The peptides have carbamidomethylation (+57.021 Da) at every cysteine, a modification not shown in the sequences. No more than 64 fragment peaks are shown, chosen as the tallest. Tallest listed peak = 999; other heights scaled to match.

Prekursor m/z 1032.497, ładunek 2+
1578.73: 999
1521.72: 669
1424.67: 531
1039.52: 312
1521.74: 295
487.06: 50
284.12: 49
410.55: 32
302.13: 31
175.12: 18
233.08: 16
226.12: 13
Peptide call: ATEIAGPPQCPNEFLTYR (confidence 0.90)
PTMs: only the fixed ones; Bond coverage: 6 of 17; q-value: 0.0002; Source protein: MPN domain-containing protein (CHLRE_01g016050v5, A0A2K3E5Q8); Protein positions: 1122-1139; Taxon: Chlamydomonas reinhardtii; Precursor neutral mass: 2062.979 Da; Stretches of unproven order: A1-E3, I4-A5, P8-C10, P11-Y17
Marked peaks: 175.12 -> y1, 1039.52 -> y8, 1424.67 -> y11, 1521.72 -> y12, 1578.73 -> y13, 302.13 -> b3, 284.12 -> b3-H2O, 226.12 -> internal-PQ

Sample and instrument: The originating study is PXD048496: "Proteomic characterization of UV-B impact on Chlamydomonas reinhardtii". Species of origin: Chlamydomonas reinhardtii. Recorded for this sample: material: cells, membrane-enriched pellet; treatment: UV-B; time: 16 h; medium: High Salt Medium. The digest was prepared with trypsin. These spectra were measured on Q Exactive HF.